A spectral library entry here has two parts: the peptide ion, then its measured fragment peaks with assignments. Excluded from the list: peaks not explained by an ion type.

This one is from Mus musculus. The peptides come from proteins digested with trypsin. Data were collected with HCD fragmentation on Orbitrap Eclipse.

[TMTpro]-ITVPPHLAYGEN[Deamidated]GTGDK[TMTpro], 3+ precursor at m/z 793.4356
110.0715 ... 91 (H immonium), 136.0759 ... 34 (Y immonium),
207.1244 ... 27 (PH-CO internal), 223.1558 ... 22 (HL-CO internal),
235.1192 ... 35 (PH internal), 251.1510 ... 23 (HL internal),
305.2150 ... 55 (intact tag), 332.1719 ... 45 (PPH internal),
348.2034 ... 20 (PHL internal), 390.3038 ... 22 (a1),
418.2991 ... 106 (b1), 445.2564 ... 69 (PPHL internal),
451.3203 ... 221 (y1), 475.2936 ... 498 (b6++),
501.3363 ... 63 (b2-H2O), 516.2929 ... 50 (PPHLA internal),
519.3466 ... 255 (b2), 531.8356 ... 119 (b7++),
566.3473 ... 50 (y2), 567.3541 ... 153 (b8++),
590.4205 ... 108 (a3), 600.4054 ... 116 (b3-H2O),
618.4152 ... 999 (b3), 623.3692 ... 75 (y3),
648.8848 ... 25 (b9++), 715.4674 ... 66 (b4),
724.4164 ... 48 (y4), 781.4387 ... 286 (y5),
787.7648 ... 19 (prec-NH3+++), 880.9429 ... 57 (y14++),
881.4446 ... 87 (y14++ isotope), 896.4652 ... 179 (y6),
949.5795 ... 38 (b6), 1025.5073 ... 49 (y7),
1064.5167 ... 27 (y8-H2O), 1082.5289 ... 119 (y8),
1245.5930 ... 97 (y9), 1316.6306 ... 71 (y10),
1429.7140 ... 21 (y11)
Match probability: 99%

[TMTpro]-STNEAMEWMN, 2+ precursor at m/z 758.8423
159.0918 ... 926 (W immonium), 175.0903 ... 20 (AM-CO internal),
203.0851 ... 19 (AM internal), 233.0958 ... 19 (ME-CO internal),
247.0750 ... 44 (y2-NH3), 261.0907 ... 95 (ME internal),
264.1016 ... 132 (y2), 288.1349 ... 29 (EW-CO internal),
290.1328 ... 99 (WM-CO internal), 298.1194 ... 34 (EW-H2O internal),
305.2149 ... 45 (intact tag), 316.1297 ... 37 (EW internal),
318.1277 ... 46 (WM internal), 392.2472 ... 95 (b1),
433.1545 ... 41 (y3-NH3), 447.1704 ... 21 (MEW internal),
475.2844 ... 22 (b2-H2O), 493.2947 ... 80 (b2),
607.3380 ... 229 (b3), 708.3859 ... 95 (a4),
736.3806 ... 574 (b4), 779.4228 ... 86 (a5),
789.4076 ... 36 (b5-H2O), 790.3914 ... 29 (b5-NH3),
807.4177 ... 999 (b5), 910.4633 ... 62 (a6),
938.4581 ... 461 (b6), 1039.5056 ... 169 (a7),
1049.4875 ... 27 (b7-H2O), 1050.4727 ... 37 (b7-NH3),
1067.5001 ... 985 (b7), 1225.5857 ... 27 (a8),
1253.5802 ... 18 (b8)
Match probability: 99%

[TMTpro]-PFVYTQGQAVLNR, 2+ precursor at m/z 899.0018
175.1191 ... 155 (y1), 305.2151 ... 547 (intact tag),
385.2201 ... 98 (y3-NH3), 402.2465 ... 138 (y3),
521.3422 ... 244 (a2), 549.3375 ... 474 (b2),
620.4094 ... 194 (a3), 648.4039 ... 519 (b3),
757.4321 ... 150 (y7), 811.4667 ... 185 (b4),
885.4921 ... 137 (y8), 912.5145 ... 267 (b5),
986.5388 ... 493 (y9), 1097.5962 ... 118 (b7),
1149.6021 ... 999 (y10), 1248.6694 ... 299 (y11)
Match probability: 99%

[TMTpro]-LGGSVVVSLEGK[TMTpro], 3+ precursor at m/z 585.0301
173.1284 ... 120 (SL-CO internal), 187.1076 ... 41 (SV internal),
201.1232 ... 65 (SL internal), 254.6741 ... 24 (y2++),
305.2146 ... 107 (intact tag), 310.1905 ... 52 (y3-H2O++),
390.3040 ... 23 (a1), 418.2988 ... 125 (b1),
419.2574 ... 30 (y5++), 451.3201 ... 272 (y1),
475.3205 ... 40 (b2), 508.3415 ... 820 (y2),
532.3420 ... 45 (b3), 591.3782 ... 28 (a4),
601.3629 ... 153 (b4-H2O), 619.3734 ... 506 (b4),
637.3840 ... 559 (y3), 690.4472 ... 92 (a5),
700.4316 ... 102 (b5-H2O), 718.4420 ... 999 (b5),
750.4681 ... 93 (y4), 789.5147 ... 26 (a6),
817.5105 ... 576 (b6), 819.4889 ... 23 (y5-H2O),
837.4998 ... 192 (y5), 916.5784 ... 89 (b7),
936.5699 ... 39 (y6), 985.6004 ... 165 (b8-H2O),
986.6027 ... 171 (b8-H2O isotope), 1003.6100 ... 35 (b8)
Match probability: 99%